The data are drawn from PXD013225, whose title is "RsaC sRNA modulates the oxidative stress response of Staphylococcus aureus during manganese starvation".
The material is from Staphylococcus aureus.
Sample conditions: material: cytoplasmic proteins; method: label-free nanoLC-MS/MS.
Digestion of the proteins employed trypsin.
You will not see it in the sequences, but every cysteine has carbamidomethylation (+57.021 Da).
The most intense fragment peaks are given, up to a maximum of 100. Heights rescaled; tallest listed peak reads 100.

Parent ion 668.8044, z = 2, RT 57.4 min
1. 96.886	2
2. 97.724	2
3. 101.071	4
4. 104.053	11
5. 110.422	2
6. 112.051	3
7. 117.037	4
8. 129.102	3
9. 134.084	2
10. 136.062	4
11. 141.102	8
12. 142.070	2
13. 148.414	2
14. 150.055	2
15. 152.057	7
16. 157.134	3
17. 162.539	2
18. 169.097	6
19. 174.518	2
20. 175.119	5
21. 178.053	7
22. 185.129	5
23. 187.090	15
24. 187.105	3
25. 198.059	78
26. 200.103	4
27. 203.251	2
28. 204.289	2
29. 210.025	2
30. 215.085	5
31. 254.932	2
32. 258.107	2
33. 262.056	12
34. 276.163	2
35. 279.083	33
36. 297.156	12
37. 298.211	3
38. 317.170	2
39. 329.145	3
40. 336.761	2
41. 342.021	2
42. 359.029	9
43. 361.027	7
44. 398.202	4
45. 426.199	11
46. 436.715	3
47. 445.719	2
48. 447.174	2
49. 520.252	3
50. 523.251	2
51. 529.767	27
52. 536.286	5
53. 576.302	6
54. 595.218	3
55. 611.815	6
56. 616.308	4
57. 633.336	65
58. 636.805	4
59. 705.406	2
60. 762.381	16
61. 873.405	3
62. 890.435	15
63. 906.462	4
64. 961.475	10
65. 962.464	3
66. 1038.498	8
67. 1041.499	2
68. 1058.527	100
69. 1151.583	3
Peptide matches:
* MM[Oxidation]PAQEPPYTR, probability 65%
* M[Oxidation]MPAQEPPYTR, probability 35%
Observed mass: 1335.594 Da
Peaks accounted for, assuming the first: 1058.527 is y9; 633.336 is y5; 279.083 is b2; 529.767 is y9++; 762.381 is y6; 890.435 is y7; 297.156 is int(PAQ); 426.199 is int(PAQE); 104.053 is imm. M; 961.475 is y8; 141.102 is int(PA-CO); 169.097 is int(PA); 175.119 is y1; 536.286 is y4; 215.085 is b2-CH4SO; 636.805 is parent-CH4SO++; 616.308 is y5-NH3; 101.071 is imm. Q; 200.103 is int(AQ); 436.715 is y7-H2O++; 873.405 is y7-NH3; 329.145 is int(AQE); 258.107 is int(QE); 317.170 is y5++; 1041.499 is y9-NH3; 447.174 is b4; 523.251 is int(PAQEP); 445.719 is y7++; 276.163 is y2